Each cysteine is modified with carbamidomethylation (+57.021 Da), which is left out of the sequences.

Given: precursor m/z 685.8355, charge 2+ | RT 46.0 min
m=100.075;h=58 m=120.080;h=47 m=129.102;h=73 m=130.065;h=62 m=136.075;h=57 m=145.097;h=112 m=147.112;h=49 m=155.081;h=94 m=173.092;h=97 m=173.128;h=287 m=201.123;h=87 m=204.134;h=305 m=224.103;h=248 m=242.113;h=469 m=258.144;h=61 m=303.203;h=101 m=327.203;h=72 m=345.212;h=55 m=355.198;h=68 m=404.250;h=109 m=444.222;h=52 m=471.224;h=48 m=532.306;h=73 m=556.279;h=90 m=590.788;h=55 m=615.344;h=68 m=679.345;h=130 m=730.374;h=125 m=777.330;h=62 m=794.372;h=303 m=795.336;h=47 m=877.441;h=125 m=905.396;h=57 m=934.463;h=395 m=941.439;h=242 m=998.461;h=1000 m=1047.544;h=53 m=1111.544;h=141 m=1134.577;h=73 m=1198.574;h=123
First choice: ATSLGFDM(+15.99)QTVGK [99%]
PTMs: oxidation on M8
Cleavages seen: 11 of 12
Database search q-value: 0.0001
Precursor neutral mass: 1369.656 Da
Residues the ladder does not order: A1-T2
Marked peaks:
- 998.461: y9
- 242.113: b3-H2O
- 934.463: y9-CH4SO
- 204.134: y2
- 794.372: y7
- 173.128: SL-CO internal
- 941.439: y8
- 1111.544: y10
- 679.345: y6
- 877.441: y8-CH4SO
- 730.374: y7-CH4SO
- 1198.574: y11
- 145.097: a2
- 404.250: y4
- 303.203: y3
- 173.092: b2
- 155.081: b2-H2O
- 556.279: y10++
- 201.123: SL internal
- 129.102: y1-H2O
- 532.306: y5
- 1134.577: y11-CH4SO
- 615.344: y6-CH4SO
- 355.198: b4-H2O
- 258.144: SLG internal
- 590.788: y11-H2O++
- 1047.544: y10-CH4SO
- 147.112: y1
- 471.224: y8++
- 120.080: Imm-F

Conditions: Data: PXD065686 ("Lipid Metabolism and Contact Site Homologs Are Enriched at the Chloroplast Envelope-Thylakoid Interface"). The sample material stems from Lathyrus oleraceus. Proteins were digested with trypsin. Source instrument: Orbitrap Eclipse.